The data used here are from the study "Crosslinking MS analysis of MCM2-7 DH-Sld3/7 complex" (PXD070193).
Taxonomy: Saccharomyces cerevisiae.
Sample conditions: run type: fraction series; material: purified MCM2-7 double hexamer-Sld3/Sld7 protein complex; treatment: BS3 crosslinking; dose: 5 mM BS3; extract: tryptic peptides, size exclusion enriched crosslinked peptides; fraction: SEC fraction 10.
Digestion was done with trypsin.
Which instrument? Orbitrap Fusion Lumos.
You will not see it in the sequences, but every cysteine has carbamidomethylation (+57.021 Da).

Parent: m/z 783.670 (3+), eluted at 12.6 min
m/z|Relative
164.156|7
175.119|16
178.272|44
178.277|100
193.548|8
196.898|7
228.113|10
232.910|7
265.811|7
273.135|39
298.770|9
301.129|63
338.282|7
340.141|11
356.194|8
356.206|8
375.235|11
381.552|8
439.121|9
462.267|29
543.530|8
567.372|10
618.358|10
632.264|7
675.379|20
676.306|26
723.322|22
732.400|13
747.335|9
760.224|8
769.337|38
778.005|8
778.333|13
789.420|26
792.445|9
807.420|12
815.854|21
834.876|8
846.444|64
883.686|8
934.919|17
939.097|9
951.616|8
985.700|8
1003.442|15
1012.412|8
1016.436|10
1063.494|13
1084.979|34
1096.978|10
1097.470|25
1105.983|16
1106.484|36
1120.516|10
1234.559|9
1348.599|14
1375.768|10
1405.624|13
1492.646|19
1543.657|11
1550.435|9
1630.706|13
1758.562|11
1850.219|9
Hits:
#1 HYS(ph)SSRSGGGGGGGGCGGGGGVSSLR isolated at M+2 (30%)
#2 HYSS(ph)SRSGGGGGGGGCGGGGGVSSLR isolated at M+2 (25%)
#3 HYSSS(ph)RSGGGGGGGGCGGGGGVSSLR isolated at M+2 (20%)
#4 HYSSSRS(ph)GGGGGGGGCGGGGGVSSLR isolated at M+2 (10%)
The peaks do not settle the modification site.
Protein match: Keratin, type I cytoskeletal 10 (KRT10, P13645)
Position in protein: 10-35
Precursor neutral mass: 2347.988 Da (M+2 peak)
Assignments, assuming the first:
175.12,y1
375.24,y3
462.27,y4
618.36,y6
675.38,y7
732.40,y8
789.42,y9
846.44,y10
1063.49,y12
1120.52,y13
1234.56,y15
1348.60,y17
1405.62,y18
301.13,b2
273.14,a2